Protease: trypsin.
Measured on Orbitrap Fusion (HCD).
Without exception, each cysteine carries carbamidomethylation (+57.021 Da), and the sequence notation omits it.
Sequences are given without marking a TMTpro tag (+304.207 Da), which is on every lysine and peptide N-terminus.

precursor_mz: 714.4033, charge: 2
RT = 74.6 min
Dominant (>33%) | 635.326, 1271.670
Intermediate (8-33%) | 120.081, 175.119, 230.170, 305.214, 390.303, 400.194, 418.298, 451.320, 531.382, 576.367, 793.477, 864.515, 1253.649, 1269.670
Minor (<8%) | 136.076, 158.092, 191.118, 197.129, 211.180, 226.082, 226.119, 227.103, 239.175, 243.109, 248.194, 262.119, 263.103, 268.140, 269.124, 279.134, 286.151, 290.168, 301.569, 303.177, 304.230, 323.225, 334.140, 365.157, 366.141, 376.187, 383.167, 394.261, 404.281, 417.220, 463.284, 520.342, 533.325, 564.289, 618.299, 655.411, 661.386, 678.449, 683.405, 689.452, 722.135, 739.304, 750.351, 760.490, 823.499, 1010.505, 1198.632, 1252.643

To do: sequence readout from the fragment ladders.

Charge 2+ and m/z 714.4033 put the neutral mass of the precursor at 1426.792 Da.

With water plus a proton (19.018) as the starting point, the y ladder from the C-terminus reads:
y1 175.119: +156.101 = R
y2 303.177: +128.058 = Q
y3 417.220: +114.043 = N
y4 564.289: +147.069 = F
y5 635.326: +71.037 = A
y6 750.351: +115.025 = D
y8 1010.505: +260.154 = possibly F + L/I
Last y -> MH+ (whole peptide): 417.29 = L/I with the terminal +304.21

The b ladder begins at 1.007 (a proton) and is read from the N-terminus:
b1 418.298: +417.291 = L/I with the terminal +304.21
b2 531.382: +113.084 = L/I
b3 678.449: +147.067 = F
b4 793.477: +115.028 = D
b5 864.515: +71.038 = A

LLFDAFNQR, calculated mass 1426.789 Da, is the peptide that was matched. These steps cannot tell L from I.

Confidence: 99%
Labelled peaks: 635.326 (y5), 418.298 (b1), 120.081 (imm(F)), 175.119 (y1), 793.477 (b4), 531.382 (b2), 305.214 (intact tag), 390.303 (a1), 400.194 (y3-NH3), 864.515 (b5), 286.151 (y2-NH3), 158.092 (y1-NH3), 678.449 (b3), 1010.505 (y8), 303.177 (y2), 750.351 (y6), 243.109 (internal NQ), 618.299 (y5-NH3), 564.289 (y4), 334.140 (internal FDA), 376.187 (internal LFD), 263.103 (internal FD), 262.119 (internal FN), 417.220 (y3)